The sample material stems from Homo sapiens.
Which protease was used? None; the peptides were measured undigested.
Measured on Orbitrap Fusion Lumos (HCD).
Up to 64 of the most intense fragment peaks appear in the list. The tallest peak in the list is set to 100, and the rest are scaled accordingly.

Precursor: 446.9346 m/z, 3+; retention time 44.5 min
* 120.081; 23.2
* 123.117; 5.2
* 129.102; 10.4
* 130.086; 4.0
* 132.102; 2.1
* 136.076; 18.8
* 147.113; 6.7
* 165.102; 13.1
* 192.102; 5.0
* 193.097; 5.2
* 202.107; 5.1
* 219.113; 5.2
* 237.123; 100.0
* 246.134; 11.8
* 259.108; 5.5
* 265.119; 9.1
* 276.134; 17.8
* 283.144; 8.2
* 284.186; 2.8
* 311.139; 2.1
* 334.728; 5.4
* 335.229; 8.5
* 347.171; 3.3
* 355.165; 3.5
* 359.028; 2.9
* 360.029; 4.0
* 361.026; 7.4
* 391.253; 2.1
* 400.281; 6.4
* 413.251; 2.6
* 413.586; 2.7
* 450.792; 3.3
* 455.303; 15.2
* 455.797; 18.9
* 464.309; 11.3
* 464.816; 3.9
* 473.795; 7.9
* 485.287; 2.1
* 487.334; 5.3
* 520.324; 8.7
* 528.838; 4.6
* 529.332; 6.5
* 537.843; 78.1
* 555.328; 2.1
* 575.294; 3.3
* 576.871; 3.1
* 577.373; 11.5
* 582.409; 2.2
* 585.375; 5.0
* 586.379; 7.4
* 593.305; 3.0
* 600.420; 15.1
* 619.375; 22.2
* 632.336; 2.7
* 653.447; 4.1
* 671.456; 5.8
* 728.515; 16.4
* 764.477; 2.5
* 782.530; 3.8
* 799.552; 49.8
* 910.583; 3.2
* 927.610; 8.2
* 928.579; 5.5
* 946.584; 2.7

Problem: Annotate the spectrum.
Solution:
- y1, 147.113
- y4, 487.334
- y5, 600.420
- y6, 728.515
- y7, 799.552
- y7^2, 400.281
- y8, 927.610
- y8^2, 464.309
- y9^2, 537.843
- y10^2, 619.375
- y10^3, 413.251
- b2, 265.119
- y1-18, 129.102
- y1-17, 130.086
- y7-17, 782.530
- y8-17, 910.583
- y8-17^2, 455.797
- y9-17^2, 529.332
- a2, 237.123
- int. FQ, 276.134
- int. YF-28, 283.144
- int. YF, 311.139
- int. FQA, 347.171
- F immonium, 120.081
- Y immonium, 136.076
- y10^3 13C, 413.586

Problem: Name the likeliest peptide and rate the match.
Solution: TYFQAKIRALK 0.99